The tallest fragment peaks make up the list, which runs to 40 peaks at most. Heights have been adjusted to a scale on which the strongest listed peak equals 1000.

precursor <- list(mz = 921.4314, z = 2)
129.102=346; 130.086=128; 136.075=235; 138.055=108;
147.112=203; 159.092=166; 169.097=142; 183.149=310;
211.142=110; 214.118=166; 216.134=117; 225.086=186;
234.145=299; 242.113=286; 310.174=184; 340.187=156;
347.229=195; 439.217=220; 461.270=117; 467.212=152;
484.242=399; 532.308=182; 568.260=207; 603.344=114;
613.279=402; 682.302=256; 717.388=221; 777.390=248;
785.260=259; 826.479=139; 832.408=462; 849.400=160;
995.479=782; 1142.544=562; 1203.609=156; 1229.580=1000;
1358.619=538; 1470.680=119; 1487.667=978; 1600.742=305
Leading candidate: [Carbamidomethyl]-SPIEESFYDNAANLSK
P(correct): 75%
Annotated peaks:
129.102 → y1-H2O
130.086 → y1-NH3
136.075 → Y immonium
147.112 → y1
183.149 → internal PI-CO
211.142 → internal PI
214.118 → a2
216.134 → y2-H2O
234.145 → y2
242.113 → b2
340.187 → internal PIE
347.229 → y3
461.270 → y4
484.242 → b4
532.308 → y5
603.344 → y6
613.279 → b5
682.302 → b6-H2O
717.388 → y7
832.408 → y8
849.400 → y15++
995.479 → y9
1142.544 → y10
1229.580 → y11
1358.619 → y12
1487.667 → y13
1600.742 → y14

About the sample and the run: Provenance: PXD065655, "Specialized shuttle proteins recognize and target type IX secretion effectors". The sample material stems from Flavobacterium johnsoniae. Experimental condition: strain: CJ1827 (streptomycin-resistant derivative of ATCC 17061); material: cell lysate; medium: Casitone Yeast Extract (CYE); extract: anti-GFP co-immunoprecipitation after DSSO cross-linking. Proteins were cut into peptides with trypsin. Mass spectrometer: Q Exactive Plus. The peak lists were processed by MaxQuant, which moves fragments of known charge to their 1+ m/z.